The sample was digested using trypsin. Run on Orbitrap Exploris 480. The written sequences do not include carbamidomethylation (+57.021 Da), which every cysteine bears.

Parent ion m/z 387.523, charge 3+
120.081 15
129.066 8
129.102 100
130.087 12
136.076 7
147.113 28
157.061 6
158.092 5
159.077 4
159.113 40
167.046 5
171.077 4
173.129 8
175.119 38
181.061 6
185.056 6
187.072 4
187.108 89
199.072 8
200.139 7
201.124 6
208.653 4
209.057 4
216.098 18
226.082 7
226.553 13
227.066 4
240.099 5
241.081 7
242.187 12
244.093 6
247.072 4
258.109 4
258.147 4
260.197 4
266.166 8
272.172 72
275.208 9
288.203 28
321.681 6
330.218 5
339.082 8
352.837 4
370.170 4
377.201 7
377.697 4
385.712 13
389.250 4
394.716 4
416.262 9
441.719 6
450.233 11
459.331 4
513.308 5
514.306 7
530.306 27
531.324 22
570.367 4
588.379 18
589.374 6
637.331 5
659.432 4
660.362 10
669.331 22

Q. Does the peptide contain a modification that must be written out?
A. No, nothing to report.

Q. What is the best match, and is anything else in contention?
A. NEEQEDKLR
Confidence: very strong
Other contenders: none

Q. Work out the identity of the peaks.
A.
y1 175.12
y2 288.20
y4 531.32
a2 216.10
y6-H2O++ 385.71
y7-H2O++ 450.23
y5 660.36
y4++ 266.17
y3-NH3++ 200.14
b2-H2O 226.08
b2 244.09
y5-H2O++ 321.68
y4-H2O 513.31
y1-NH3 158.09
y6++ 394.72
b2-NH3 227.07
y3++ 208.65

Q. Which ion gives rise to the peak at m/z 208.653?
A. At m/z 208.653 the ion is y3++, which denotes the last 3 residues (KLR), charge 2+.

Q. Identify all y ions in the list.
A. y1, y2, y3, y4, y5 and y6.

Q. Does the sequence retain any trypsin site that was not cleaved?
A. Cleavage was missed after K7, for a total of 1.

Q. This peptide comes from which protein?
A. AAA-ATPase-like domain-containing protein (Ferpe_1723, H9UE36), residues 426 to 434.